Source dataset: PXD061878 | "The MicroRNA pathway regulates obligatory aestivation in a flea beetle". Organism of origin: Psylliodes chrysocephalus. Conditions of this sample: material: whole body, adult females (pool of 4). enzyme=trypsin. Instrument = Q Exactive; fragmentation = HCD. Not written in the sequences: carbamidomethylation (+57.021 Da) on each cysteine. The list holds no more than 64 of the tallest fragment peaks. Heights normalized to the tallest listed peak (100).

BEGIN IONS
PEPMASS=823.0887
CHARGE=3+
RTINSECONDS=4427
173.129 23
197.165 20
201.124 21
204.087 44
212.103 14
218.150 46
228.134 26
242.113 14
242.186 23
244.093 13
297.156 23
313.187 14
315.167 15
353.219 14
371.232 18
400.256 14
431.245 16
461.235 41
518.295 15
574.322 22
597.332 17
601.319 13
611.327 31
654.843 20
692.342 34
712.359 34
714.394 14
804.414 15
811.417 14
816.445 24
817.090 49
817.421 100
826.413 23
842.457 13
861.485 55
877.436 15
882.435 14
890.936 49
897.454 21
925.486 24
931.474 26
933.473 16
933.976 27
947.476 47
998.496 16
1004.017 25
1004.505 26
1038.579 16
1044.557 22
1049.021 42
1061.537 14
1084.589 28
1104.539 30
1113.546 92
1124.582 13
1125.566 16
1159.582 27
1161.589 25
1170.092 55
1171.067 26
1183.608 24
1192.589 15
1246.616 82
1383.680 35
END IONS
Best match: KLETELQT[Formyl]LHSDLDELLNEAK
Est. probability: 85%
Modifications: formylation on T8; Calculated mass: 2466.2490 Da; Precursor error: -1.9 ppm; Share of listed intensity explained: 68%; Bond coverage: 17 of 20; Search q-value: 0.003; Observed mass: 2466.244 Da; Order not fixed by the main ion series: T8-L9, N18-E19, A20-K21
Peak assignments: 817.421 -> p-NH3³⁺ | 1113.546 -> y19²⁺ | 1246.616 -> y11 | 1170.092 -> y20²⁺ | 890.936 -> b15²⁺ | 817.090 -> p-H2O³⁺ | 947.476 -> b16²⁺ | 218.150 -> y2 | 1049.021 -> y18²⁺ | 461.235 -> y4 | 1383.680 -> y12 | 712.359 -> b12²⁺ | 692.342 -> y12²⁺ | 611.327 -> b10²⁺ | 1104.539 -> y19-H2O²⁺ | 1084.589 -> b9 | 933.976 -> y16²⁺ | 1159.582 -> y10 | 931.474 -> y8 | 228.134 -> int LN | 1004.017 -> b17²⁺ | 816.445 -> y7 | 826.413 -> b14²⁺ | 242.186 -> b2 | 1044.557 -> y9 | 574.322 -> y5 | 201.124 -> y2-NH3 | 654.843 -> b11²⁺ | 371.232 -> b3 | 998.496 -> y17²⁺ | 1125.566 -> b19²⁺ | 877.436 -> y15²⁺ | 353.219 -> b3-H2O | 244.093 -> int NE | 601.319 -> b5 | 842.457 -> b7